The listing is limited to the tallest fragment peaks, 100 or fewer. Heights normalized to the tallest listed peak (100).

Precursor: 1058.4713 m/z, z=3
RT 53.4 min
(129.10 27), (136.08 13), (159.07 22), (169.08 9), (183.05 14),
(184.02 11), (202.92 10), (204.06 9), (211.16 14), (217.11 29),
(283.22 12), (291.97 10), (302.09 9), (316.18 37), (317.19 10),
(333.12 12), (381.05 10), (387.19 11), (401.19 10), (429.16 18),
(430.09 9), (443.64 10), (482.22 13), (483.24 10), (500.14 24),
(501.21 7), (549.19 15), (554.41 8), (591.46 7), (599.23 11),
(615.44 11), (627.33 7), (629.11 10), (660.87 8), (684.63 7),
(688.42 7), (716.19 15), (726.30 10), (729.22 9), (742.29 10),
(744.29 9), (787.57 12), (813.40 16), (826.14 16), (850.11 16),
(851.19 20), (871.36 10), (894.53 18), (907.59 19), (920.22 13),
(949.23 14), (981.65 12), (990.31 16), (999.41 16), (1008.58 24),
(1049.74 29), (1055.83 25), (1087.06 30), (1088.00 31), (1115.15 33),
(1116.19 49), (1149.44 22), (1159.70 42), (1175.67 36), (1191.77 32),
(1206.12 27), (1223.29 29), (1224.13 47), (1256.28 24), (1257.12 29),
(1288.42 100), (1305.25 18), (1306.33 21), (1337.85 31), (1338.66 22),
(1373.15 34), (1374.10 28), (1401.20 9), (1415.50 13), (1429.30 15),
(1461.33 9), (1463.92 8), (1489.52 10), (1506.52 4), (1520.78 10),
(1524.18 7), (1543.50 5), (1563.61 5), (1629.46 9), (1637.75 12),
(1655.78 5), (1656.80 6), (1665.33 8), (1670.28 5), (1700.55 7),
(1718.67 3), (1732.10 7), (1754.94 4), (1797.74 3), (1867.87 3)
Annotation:
imm. Y 136.08
b2 217.11
y3-NH3 302.09
b3 316.18
b4 429.16
b5-H2O 482.22
b5 500.14
b5 isotope 501.21
y5-H2O 549.19
y12^2 684.63
y20^3 744.29
y15^2 850.11
y16^2 907.59
y19^2 1087.06
y20^2 1115.15
y23^2 1288.42
y24^2 1337.85
y25^2 1373.15
Interpretation: SEVIAVEESGPVYDSEDELEESRGTM(ox)GSR, probable, 90%
Modified residues: oxidation on M26
Formula: C129H205N35O56S
Calculated mass: 3172.3990 Da
Error: -2.2 ppm
Explained intensity: 27%
Backbone bonds with an ion: 10 of 28
Organism: Mus musculus
Precursor neutral mass: 3172.392 Da

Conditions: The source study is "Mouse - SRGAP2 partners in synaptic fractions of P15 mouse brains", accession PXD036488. This one is from Mus musculus. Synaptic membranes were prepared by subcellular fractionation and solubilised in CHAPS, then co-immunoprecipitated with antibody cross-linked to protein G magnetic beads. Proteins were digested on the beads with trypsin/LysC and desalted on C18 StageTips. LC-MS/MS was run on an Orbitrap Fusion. The digest was prepared with trypsin. Peptides were fragmented with HCD and the spectra were recorded on Orbitrap Fusion. Fragments were measured at unit resolution, so match them within 0.5 m/z.